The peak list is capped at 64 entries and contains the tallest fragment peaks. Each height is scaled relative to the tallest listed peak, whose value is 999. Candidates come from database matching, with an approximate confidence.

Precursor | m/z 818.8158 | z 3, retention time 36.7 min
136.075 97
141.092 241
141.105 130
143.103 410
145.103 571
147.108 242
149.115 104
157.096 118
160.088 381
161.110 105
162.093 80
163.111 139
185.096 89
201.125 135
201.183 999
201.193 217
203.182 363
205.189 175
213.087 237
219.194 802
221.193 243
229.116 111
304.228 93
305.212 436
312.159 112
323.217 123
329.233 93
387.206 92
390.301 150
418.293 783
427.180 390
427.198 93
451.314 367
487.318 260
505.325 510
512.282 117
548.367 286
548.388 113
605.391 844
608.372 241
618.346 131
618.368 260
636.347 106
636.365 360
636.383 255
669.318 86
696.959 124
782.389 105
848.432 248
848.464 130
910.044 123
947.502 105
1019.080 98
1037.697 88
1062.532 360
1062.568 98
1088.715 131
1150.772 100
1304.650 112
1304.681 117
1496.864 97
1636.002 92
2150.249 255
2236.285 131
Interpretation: [iTRAQ8plex]-ISMPDVDLELK[iTRAQ8plex]GPK[iTRAQ8plex] (0.99)
PTMs: an iTRAQ 8-plex tag on the N-terminus, an iTRAQ 8-plex tag on K11 and an iTRAQ 8-plex tag on K14
Elemental formula: C89[13C]21H188N25[15N]3O31S
Share of listed intensity explained: 41%
Bond coverage: 11 of 13
Protein match: AHNAK nucleoprotein (Ahnak, E9Q616)
Location: 4627-4640
Species: Mus musculus
Stretches of unproven order: P4-D5, L8-E9
Explained peaks: y(3) at 605.391, b(1) at 418.293, b(2) at 505.325, tag ion at 305.212, internal PDVD at 427.180, y(1) at 451.314, b(7) at 1062.532, b(3) at 636.365, y(2) at 548.367, b(2)-H2O at 487.318, b(3)-H2O at 618.368, a(3) at 608.372, a(1) at 390.301, b(5) at 848.464, y(7) 2+ at 696.959, y(11) 2+ at 910.044, b(9) at 1304.681, b(6) at 947.502, y(5) at 1150.772, y(13) 2+ at 1019.080, y(4) at 1037.697

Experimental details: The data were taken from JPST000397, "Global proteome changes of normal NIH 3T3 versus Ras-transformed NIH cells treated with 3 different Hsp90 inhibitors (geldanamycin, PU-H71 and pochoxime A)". Sample origin: Mus musculus. Recorded for this sample: material: cultured fibroblast cells; time: 24 h treatment; medium: DMEM with 10% fetal bovine serum; mixed in run: normal NIH-3T3 and Ras-transformed NIH-3T3 cells treated with vehicle (DMSO), geldanamycin, PU-H71 or pochoxime A. The enzyme used for digestion was trypsin. Spectra were acquired on TripleTOF 5600.